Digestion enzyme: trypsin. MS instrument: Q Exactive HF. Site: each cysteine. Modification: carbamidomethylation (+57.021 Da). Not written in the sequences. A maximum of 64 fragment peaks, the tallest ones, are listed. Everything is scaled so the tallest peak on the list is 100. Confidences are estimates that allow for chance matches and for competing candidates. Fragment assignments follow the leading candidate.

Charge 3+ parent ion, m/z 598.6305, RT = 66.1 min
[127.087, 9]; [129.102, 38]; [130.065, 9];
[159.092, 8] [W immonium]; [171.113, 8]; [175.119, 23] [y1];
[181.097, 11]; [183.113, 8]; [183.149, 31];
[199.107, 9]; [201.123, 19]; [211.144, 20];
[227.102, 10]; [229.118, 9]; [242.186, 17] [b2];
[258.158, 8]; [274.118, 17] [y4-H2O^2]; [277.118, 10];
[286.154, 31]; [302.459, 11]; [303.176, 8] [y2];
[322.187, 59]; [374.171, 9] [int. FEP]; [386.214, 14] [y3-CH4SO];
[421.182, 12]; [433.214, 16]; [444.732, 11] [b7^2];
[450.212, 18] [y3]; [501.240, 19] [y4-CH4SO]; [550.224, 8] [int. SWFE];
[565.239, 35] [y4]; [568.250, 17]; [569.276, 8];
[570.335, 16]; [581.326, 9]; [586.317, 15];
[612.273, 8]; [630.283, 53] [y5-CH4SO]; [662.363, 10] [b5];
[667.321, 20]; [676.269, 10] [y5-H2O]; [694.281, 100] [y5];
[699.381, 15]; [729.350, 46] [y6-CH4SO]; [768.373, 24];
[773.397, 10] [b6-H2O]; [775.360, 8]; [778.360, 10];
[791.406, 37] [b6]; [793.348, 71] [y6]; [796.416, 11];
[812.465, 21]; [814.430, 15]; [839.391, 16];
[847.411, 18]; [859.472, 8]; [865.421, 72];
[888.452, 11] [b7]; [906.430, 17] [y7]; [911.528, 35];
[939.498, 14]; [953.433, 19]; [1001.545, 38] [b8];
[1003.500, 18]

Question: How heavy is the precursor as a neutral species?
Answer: 1792.870 Da = 3 × (m/z − 1.00728).

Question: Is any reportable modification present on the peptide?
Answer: Yes, this peptide carries oxidation on M12.

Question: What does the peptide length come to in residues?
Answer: 14 amino acid residues.

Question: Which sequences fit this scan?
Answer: LKSWFEPLVEDM[+15.9949]QR
Certainty: probable

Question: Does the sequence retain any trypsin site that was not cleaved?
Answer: Missed after K2; count 1.